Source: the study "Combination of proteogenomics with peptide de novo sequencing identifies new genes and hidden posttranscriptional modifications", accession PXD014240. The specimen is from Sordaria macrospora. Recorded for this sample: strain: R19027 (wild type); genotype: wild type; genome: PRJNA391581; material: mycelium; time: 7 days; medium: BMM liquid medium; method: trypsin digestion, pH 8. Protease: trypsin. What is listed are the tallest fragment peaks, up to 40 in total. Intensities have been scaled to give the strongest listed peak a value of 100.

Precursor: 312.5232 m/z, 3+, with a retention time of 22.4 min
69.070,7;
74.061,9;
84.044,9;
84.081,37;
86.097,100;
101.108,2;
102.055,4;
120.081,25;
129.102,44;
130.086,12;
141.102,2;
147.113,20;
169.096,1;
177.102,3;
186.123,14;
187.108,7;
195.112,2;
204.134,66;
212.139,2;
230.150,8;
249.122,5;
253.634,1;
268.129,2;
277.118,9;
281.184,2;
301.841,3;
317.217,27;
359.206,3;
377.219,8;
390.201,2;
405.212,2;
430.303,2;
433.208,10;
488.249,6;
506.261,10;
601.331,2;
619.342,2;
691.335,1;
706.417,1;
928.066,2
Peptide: TKFEIIGK
Confidence in the match: near certain
Modified residues: none | Formula: C44H74N10O12 | Theoretical neutral mass: 934.5488 Da | Intensity explained: 93% | Cleavages seen: 6 of 7 | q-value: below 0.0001 | Protein: PH domain-containing protein (SMACR_01261, A0A8S8ZXG5) | Residues: 442-449 | Protein's organism: Sordaria macrospora | Neutral mass: 934.548 Da | Order not shown by the fragments: T1-K2
Peak labels: 74.061 (y1^2) | 84.044 (Imm-E-18) | 84.081 (Imm-K-17) | 86.097 (Imm-L/I) | 101.108 (Imm-K) | 102.055 (Imm-E) | 120.081 (Imm-F) | 129.102 (y1-18) | 130.086 (y1-17) | 147.113 (y1) | 186.123 (y2-18) | 187.108 (y2-17) | 204.134 (y2) | 212.139 (b2-18) | 230.150 (b2) | 249.122 (int(FE-28)) | 253.634 (b4^2) | 277.118 (int(FE)) | 317.217 (y3) | 359.206 (b3-18) | 377.219 (b3) | 390.201 (int(FEI)) | 405.212 (int(KFE)) | 430.303 (y4) | 488.249 (b4-18) | 506.261 (b4) | 601.331 (b5-18) | 619.342 (b5) | 706.417 (y6)